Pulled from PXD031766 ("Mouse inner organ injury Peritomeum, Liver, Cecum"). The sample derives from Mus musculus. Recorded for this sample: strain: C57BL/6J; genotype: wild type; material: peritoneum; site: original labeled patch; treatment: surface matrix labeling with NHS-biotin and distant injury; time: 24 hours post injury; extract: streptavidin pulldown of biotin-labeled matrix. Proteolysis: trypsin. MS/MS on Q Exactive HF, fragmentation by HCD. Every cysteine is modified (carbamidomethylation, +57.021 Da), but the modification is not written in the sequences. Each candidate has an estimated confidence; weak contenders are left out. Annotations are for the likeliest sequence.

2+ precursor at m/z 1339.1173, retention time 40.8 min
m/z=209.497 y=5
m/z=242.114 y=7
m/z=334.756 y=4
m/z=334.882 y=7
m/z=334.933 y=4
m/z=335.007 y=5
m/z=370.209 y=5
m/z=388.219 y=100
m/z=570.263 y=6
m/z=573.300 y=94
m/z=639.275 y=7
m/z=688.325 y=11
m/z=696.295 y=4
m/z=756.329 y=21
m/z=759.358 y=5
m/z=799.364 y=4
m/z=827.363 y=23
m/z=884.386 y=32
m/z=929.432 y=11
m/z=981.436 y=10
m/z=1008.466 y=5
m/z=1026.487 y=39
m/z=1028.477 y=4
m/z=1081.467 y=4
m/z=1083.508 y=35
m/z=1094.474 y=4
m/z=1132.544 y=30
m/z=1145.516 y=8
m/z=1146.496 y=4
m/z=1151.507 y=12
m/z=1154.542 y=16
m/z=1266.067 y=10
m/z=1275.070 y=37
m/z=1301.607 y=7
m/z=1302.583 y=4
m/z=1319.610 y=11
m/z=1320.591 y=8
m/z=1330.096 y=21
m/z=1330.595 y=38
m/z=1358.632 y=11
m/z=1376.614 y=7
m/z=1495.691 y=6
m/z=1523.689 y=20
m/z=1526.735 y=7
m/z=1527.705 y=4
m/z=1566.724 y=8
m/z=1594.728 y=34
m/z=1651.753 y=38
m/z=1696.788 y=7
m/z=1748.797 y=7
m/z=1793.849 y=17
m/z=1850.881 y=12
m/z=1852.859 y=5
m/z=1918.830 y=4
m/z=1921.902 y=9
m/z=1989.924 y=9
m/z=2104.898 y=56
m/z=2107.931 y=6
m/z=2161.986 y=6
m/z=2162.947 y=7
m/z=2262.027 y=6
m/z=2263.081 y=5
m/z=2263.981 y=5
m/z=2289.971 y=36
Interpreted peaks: 388.22 (y4); 573.30 (y6 +GQ); 688.33 (y7 +D); 759.36 (y8 +A); 929.43 (y10 +P(+15.99)G); 1026.49 (y11 +P); 1083.51 (y12 +G); 1154.54 (y13 +A); 1301.61 (y14 +F); 1358.63 (y15 +G); 1526.74 (y17 +PA); 1696.79 (y19 +P(+15.99)G); 1793.85 (y20 +P); 1850.88 (y21 +G); 1921.90 (y22 +A); 1132.54 (y25^2 +RGE); 1275.07 (y28^2 +P(+15.99)GD); 242.11 (b3 +GAP(+15.99)); 570.26 (b6 +GDR); 756.33 (b8 +GE); 827.36 (b9 +A); 884.39 (b10 +G); 981.44 (b11 +P); 1094.47 (b12 +P(+15.99)); 1151.51 (b13 +G); 1319.61 (b15 +PA); 1376.61 (b16 +G); 1523.69 (b17 +F); 1594.73 (b18 +A); 1651.75 (b19 +G); 1748.80 (b20 +P); 1989.92 (b23 +P(+15.99)GA); 2104.90 (b24 +D); 2161.99 (b25 +G); 1081.47 (b25^2); 1145.52 (b26^2 +Q); 1266.07 (b29^2 +P(+15.99)GA); 370.21 (y4-H2O); 799.36 (y9-NH3); 1008.47 (y11-H2O); 1566.72 (y18-NH3); 1302.58 (b15-NH3); 1495.69 (a17); 1330.10 (precursor-H2O^2); 1330.60 (precursor-NH3^2)
First choice: GAP(+15.99)GDRGEAGPP(+15.99)GPAGFAGPP(+15.99)GADGQP(+15.99)GAK [likely]